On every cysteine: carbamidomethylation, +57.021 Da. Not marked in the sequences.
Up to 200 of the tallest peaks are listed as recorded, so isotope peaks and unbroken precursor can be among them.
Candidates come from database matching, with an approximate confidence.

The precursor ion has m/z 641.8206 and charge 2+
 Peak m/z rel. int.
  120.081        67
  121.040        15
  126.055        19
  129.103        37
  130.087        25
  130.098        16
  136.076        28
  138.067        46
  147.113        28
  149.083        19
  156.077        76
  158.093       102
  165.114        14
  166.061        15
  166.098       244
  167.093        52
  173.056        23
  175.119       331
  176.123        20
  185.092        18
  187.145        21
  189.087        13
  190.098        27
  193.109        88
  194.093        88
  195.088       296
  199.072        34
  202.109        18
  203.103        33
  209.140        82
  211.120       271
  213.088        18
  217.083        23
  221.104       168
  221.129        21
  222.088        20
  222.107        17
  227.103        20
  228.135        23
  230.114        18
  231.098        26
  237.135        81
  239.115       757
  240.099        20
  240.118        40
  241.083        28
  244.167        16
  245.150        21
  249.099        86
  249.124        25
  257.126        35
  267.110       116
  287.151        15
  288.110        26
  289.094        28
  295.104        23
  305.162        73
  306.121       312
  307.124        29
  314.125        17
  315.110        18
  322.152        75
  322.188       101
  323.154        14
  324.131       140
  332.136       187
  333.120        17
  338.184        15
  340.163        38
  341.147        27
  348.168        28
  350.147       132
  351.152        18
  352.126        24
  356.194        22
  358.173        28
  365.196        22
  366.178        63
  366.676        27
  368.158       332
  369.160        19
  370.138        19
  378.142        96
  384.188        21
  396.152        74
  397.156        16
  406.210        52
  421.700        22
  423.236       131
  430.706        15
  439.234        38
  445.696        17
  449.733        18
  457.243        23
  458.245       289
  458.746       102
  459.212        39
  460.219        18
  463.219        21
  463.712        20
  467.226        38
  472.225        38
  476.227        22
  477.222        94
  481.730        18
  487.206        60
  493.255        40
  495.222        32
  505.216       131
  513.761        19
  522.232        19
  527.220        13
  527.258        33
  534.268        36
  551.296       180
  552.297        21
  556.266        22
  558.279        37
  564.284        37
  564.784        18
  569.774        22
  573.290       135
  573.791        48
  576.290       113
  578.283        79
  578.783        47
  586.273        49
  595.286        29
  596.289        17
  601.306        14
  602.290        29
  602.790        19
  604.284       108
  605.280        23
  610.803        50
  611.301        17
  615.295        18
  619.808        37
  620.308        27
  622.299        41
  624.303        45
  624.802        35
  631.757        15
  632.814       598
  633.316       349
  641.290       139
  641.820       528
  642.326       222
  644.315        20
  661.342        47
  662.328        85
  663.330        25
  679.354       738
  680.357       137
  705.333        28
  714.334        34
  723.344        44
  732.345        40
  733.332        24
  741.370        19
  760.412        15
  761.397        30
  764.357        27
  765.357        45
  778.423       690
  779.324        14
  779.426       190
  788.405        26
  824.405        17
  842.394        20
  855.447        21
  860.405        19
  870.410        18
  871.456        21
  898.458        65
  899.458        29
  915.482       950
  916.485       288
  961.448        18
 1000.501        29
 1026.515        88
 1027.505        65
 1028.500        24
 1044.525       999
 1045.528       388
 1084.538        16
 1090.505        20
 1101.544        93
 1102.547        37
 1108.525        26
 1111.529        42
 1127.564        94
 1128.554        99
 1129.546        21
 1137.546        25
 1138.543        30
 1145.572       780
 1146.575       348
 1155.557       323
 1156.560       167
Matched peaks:
| m/z | ion |
|---|---|
| 120.08 | Imm-F |
| 158.09 | y1-NH3 |
| 175.12 | y1 |
| 176.12 | y1 13C |
| 203.10 | int(TE-CO) |
| 209.14 | int(HV-CO) |
| 211.12 | a2 |
| 213.09 | int(TE-H2O) |
| 221.10 | b2-H2O |
| 221.13 | int(TF-CO) |
| 222.11 | b2-H2O 13C |
| 228.14 | int(VQ) |
| 230.11 | int(QT) |
| 231.10 | int(TE) |
| 237.14 | int(HV) |
| 239.12 | b2 |
| 240.12 | b2 13C |
| 249.10 | int(EH-H2O) |
| 249.12 | int(TF) |
| 257.13 | int(QQ) |
| 267.11 | int(EH) |
| 305.16 | y2-NH3 |
| 322.19 | y2 |
| 340.16 | a3 |
| 348.17 | int(EHV-H2O) |
| 350.15 | b3-H2O |
| 351.15 | b3-H2O 13C |
| 356.19 | int(VQQ) |
| 358.17 | int(QQT) |
| 365.20 | int(HVQ) |
| 366.18 | int(EHV) |
| 366.68 | b6(2+) |
| 368.16 | b3 |
| 369.16 | b3 13C |
| 406.21 | y3-NH3 |
| 421.70 | b7-H2O(2+) |
| 423.24 | y3 |
| 430.71 | b7(2+) |
| 449.73 | y7-NH3(2+) |
| 457.24 | int(VQQT) |
| 458.25 | y7(2+) |
| 458.75 | y7(2+) 13C |
| 467.23 | int(TEHV) |
| 472.23 | b8-H2O(2+) |
| 477.22 | a4 |
| 487.21 | b4-H2O |
| 493.26 | int(HVQQ) |
| 505.22 | b4 |
| 513.76 | y8-H2O(2+) |
| 534.27 | y4-NH3 |
| 551.30 | y4 |
| 552.30 | y4 13C |
| 564.28 | y9-H2O(2+) |
| 564.78 | y9-H2O(2+) 13C |
| 573.29 | y9(2+) |
| 573.79 | y9(2+) 13C |
| 576.29 | a5 |
| 586.27 | b5-H2O |
| 604.28 | b5 |
| 632.81 | parent-H2O(2+) |
| 633.32 | parent-H2O(2+) 13C |
| 641.82 | parent(2+) |
| 642.33 | parent(2+) 13C |
| 661.34 | y5-H2O |
| 662.33 | y5-NH3 |
| 663.33 | y5-NH3 13C |
| 679.35 | y5 |
| 680.36 | y5 13C |
| 714.33 | b6-H2O |
| 732.35 | b6 |
| 760.41 | y6-H2O |
| 761.40 | y6-NH3 |
| 778.42 | y6 |
| 779.43 | y6 13C |
| 842.39 | b7-H2O |
| 860.41 | b7 |
| 898.46 | y7-NH3 |
| 899.46 | y7-NH3 13C |
| 915.48 | y7 |
| 916.49 | y7 13C |
| 961.45 | b8 |
| 1026.52 | y8-H2O |
| 1027.51 | y8-NH3 |
| 1028.50 | y8-NH3 13C |
| 1044.53 | y8 |
| 1045.53 | y8 13C |
| 1090.51 | b9-H2O |
| 1108.53 | b9 |
| 1127.56 | y9-H2O |
| 1128.55 | y9-NH3 |
| 1145.57 | y9 |
| 1146.58 | y9 13C |
Best hit: HTEHVQQTFR - almost certain, 99%
Chemical formula: C55H83N19O17; Share of listed intensity explained: 73%; Species: Homo sapiens; Neutral mass: 1281.627 Da; Residues whose order the peaks leave open: none

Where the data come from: organism=Homo sapiens. How were the ions fragmented? By HCD.